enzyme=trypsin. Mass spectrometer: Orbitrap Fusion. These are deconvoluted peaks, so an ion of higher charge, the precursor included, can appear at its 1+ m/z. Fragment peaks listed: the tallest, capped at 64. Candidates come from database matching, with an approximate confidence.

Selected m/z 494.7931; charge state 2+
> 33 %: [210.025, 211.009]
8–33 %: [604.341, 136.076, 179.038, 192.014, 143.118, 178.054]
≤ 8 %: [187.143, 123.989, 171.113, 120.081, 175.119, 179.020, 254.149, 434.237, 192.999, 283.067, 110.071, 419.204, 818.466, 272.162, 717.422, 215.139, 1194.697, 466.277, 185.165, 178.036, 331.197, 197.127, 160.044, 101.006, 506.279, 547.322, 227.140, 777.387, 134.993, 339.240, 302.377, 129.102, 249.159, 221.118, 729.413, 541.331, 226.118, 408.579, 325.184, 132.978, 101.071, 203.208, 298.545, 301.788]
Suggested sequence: GLTLGLTSAR
ID confidence: 0.99
Modifications: none | Elemental formula: C42H77N13O14 | Calculated mass: 987.5713 Da | Mass error: +0.4 ppm | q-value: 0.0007 | Order not fixed by the main ion series: T7-A9
Peak identities:
m/z 604.341: y6
m/z 143.118: a2
m/z 171.113: b2
m/z 175.119: y1
m/z 254.149: b3-H2O
m/z 434.237: y4
m/z 818.466: y8
m/z 272.162: b3
m/z 717.422: y7
m/z 466.277: y9^2
m/z 547.322: y5